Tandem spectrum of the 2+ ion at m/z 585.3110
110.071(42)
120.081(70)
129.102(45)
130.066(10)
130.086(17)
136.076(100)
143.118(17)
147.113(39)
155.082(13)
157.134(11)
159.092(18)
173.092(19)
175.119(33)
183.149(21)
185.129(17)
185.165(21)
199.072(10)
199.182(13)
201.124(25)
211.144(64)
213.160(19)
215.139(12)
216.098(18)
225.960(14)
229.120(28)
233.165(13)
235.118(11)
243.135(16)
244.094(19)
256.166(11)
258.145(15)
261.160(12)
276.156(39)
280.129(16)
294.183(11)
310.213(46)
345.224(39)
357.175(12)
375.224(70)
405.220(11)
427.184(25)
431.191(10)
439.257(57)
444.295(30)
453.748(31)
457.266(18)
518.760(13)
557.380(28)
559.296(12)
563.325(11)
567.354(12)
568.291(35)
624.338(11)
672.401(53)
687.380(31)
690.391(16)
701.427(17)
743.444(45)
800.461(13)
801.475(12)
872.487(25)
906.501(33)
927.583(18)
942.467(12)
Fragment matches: 175.119 y1 | 345.224 y3 | 444.295 y4 | 557.380 y5 | 672.401 y6 | 743.444 y7 | 872.487 y8 | 199.072 b2 | 427.184 b4 | 280.129 b3-18
Shortlist:
#1 (pyro)-QSVEADIVGLR, near certain, 99%
Mods: cyclisation to pyroglutamate on the N-terminus; Intensity explained: 19%; Bonds covered: 8 of 10

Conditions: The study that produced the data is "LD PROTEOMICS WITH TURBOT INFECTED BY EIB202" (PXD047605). Species of origin: Scophthalmus maximus. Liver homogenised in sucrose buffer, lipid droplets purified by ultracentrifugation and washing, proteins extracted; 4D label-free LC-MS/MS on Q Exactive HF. Sample conditions: material: liver lipid droplets; time: 48 hours post-injection; treatment: PBS injection (control). Proteins were proteolysed with trypsin. Precursors were fragmented using HCD; instrument: Q Exactive HF.